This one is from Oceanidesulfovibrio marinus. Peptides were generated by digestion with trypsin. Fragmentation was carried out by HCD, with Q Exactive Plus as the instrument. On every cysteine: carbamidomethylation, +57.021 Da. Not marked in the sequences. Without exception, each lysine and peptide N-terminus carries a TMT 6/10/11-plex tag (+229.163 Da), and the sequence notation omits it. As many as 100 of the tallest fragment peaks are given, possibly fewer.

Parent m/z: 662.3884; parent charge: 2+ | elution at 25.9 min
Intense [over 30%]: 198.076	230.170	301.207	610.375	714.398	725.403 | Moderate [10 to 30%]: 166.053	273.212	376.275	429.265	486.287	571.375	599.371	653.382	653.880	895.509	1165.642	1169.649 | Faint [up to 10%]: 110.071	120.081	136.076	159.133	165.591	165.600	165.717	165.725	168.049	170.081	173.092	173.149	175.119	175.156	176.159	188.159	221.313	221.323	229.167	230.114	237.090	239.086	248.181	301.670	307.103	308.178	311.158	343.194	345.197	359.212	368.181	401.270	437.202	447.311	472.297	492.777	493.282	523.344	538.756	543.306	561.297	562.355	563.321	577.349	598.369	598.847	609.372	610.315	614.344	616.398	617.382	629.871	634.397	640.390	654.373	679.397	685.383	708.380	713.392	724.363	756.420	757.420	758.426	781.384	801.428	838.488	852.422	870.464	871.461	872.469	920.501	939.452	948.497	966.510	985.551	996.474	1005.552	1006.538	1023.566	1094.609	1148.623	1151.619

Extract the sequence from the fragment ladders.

The 2+ precursor ion, m/z 662.3884, has neutral mass 1322.762 Da.

Start at 19.018 (water plus a proton) and follow the y series from the C-terminus:
y1 376.275: +357.257 = K(+229.16)
y2 523.344: +147.069 = F
y3 610.375: +87.031 = S
y4 725.403: +115.028 = perhaps D
y5 838.488: +113.085 = L/I
y6 895.509: +57.021 = G
y7 1023.566: +128.057 = Q
Going from the last y ion to the whole peptide (MH+): 300.20 = A with the terminal +229.16

The b ladder begins at 1.007 (a proton) and is read from the N-terminus:
b1 301.207: +300.200 = A with the terminal +229.16
b2 429.265: +128.058 = Q
b3 486.287: +57.022 = G
b4 599.371: +113.084 = L/I
b5 714.398: +115.027 = perhaps D
b6 801.428: +87.030 = S
b7 948.497: +147.069 = F
Delta (MH+ - H2O - last b): 357.26 = K(+229.16)

Combined: AQGL[115.027]SFK. These steps give only the mass of each gap. Mass does not tell L from I, so L stands for either.

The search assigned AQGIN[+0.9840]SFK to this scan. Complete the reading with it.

115.027 Da is N[+0.9840], whose residues add up to 115.027.
The whole peptide comes to 1322.760 Da, against 1322.762 measured.

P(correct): 99%
Peak labels: 120.08 is imm. F, 230.17 is tag ion, 273.21 is a1, 301.21 is b1, 376.28 is y1, 401.27 is a2, 429.27 is b2, 486.29 is b3, 523.34 is y2, 571.38 is a4, 599.37 is b4, 610.38 is y3, 653.38 is parent-H2O^2+, 653.88 is parent-NH3^2+, 708.38 is y4-NH3, 714.40 is b5, 725.40 is y4, 801.43 is b6, 838.49 is y5, 895.51 is y6, 920.50 is a7, 948.50 is b7, 1005.55 is y7-H2O, 1006.54 is y7-NH3, 1023.57 is y7